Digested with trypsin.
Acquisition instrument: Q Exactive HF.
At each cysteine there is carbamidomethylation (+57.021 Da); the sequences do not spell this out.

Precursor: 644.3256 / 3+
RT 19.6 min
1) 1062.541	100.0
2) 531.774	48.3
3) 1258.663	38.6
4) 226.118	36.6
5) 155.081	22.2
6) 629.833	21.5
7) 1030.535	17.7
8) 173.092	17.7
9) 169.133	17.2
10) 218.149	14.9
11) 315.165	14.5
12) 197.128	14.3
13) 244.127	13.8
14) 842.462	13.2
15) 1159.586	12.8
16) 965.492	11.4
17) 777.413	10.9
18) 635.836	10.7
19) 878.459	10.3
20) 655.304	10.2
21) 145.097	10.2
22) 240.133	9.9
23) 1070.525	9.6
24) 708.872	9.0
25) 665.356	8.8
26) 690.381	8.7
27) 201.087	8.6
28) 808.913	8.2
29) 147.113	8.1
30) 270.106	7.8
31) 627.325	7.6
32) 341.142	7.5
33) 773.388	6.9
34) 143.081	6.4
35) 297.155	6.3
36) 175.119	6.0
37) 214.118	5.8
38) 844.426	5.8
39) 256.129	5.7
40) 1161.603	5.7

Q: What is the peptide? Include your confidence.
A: ATAAAESAPVPSTSGSSSPKK (strong, 90%)

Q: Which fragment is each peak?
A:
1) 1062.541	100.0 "y11"
2) 531.774	48.3 "y11++"
3) 1258.663	38.6 "y13"
4) 226.118	36.6 "b3-H2O"
5) 155.081	22.2 "b2-H2O"
6) 629.833	21.5 "y13++"
7) 1030.535	17.7 "?"
8) 173.092	17.7 "b2"
9) 169.133	17.2 "int PV-CO"
10) 218.149	14.9 "?"
11) 315.165	14.5 "b4"
12) 197.128	14.3 "int PV"
13) 244.127	13.8 "b3"
14) 842.462	13.2 "?"
15) 1159.586	12.8 "?"
16) 965.492	11.4 "y10"
17) 777.413	10.9 "y8"
18) 635.836	10.7 "?"
19) 878.459	10.3 "y9"
20) 655.304	10.2 "b8-H2O"
21) 145.097	10.2 "a2"
22) 240.133	9.9 "?"
23) 1070.525	9.6 "?"
24) 708.872	9.0 "y15++"
25) 665.356	8.8 "y14++"
26) 690.381	8.7 "y7"
27) 201.087	8.6 "int AE"
28) 808.913	8.2 "y17++"
29) 147.113	8.1 "y1"
30) 270.106	7.8 "?"
31) 627.325	7.6 "?"
32) 341.142	7.5 "?"
33) 773.388	6.9 "y16++"
34) 143.081	6.4 "int AA"
35) 297.155	6.3 "b4-H2O"
36) 175.119	6.0 "?"
37) 214.118	5.8 "int AAA"
38) 844.426	5.8 "y18++"
39) 256.129	5.7 "int SAP"
40) 1161.603	5.7 "y12"

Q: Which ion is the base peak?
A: m/z: 1062.541 | Ion: y11 | Description: the last 11 residues (PSTSGSSSPKK), charge 1+